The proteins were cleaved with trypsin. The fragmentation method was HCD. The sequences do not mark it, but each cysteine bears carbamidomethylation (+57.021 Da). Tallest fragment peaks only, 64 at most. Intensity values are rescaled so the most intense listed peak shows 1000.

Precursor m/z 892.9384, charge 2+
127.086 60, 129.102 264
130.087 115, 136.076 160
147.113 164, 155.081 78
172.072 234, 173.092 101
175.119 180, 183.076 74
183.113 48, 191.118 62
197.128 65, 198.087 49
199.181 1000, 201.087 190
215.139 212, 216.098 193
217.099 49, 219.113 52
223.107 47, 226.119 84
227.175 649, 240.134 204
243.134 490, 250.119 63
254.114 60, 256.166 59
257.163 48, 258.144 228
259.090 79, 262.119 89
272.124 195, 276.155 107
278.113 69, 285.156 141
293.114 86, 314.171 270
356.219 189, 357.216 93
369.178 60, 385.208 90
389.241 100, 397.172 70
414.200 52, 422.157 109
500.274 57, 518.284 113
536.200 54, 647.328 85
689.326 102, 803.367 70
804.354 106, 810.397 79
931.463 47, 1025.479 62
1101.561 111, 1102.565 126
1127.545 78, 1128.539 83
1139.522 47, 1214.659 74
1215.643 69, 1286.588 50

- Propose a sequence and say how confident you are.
  ILEAAFNTDYEEIEK (high)

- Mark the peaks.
  147.11  y1
276.16  y2
389.24  y3
518.28  y4
647.33  y5
810.40  y6
227.18  b2
356.22  b3
129.10  y1-H2O
130.09  y1-NH3
258.14  y2-H2O
500.27  y4-H2O
199.18  a2
254.11  EAA-H2O internal
272.12  EAA internal
314.17  LEA internal
385.21  LEAA internal
422.16  YEE internal
136.08  Y immonium

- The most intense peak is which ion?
  Peak m/z 199.181 -> a2: the first 2 residues (IL), charge 1+, minus CO.

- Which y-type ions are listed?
  y1, y2, y3, y4, y5 and y6.

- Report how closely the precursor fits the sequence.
  The error is +6.0 ppm, given a calculated m/z of 892.9331.